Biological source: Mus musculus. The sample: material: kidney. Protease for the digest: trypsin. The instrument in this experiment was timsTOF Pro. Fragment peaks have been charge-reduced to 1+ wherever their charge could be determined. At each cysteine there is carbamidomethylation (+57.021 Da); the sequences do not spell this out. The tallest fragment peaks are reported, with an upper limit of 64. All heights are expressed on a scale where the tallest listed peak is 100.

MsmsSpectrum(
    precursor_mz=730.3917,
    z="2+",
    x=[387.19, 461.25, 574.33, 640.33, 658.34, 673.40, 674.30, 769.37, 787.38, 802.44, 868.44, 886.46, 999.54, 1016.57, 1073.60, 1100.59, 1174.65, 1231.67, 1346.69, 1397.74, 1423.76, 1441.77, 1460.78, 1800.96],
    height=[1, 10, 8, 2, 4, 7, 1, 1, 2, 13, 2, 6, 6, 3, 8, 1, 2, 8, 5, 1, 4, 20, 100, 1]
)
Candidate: IDGTGK(+86.04)EVITANR
Reliability: strong, 90%
Mods: hydroxyisobutyrylation on K6 | Chemical formula: C61H106N18O23 | Calculated mass: 1458.7678 Da | Precursor mass error: +0.7 ppm | Share of listed intensity explained: 42% | Bonds covered: 10 of 12 | Protein: Low-density lipoprotein receptor-related protein 2 (Lrp2, A2ARV4) | Position in protein: 769-781
Annotated peaks:
802.44: y7
461.25: y4
574.33: y5
1231.67: y11
1073.60: y9
673.40: y6
999.54: b9
886.46: b8
1346.69: y12
658.34: b6
1016.57: y8
787.38: b7
640.33: b6-H2O
1174.65: y10
868.44: b8-H2O
1100.59: b10
769.37: b7-H2O
387.19: b4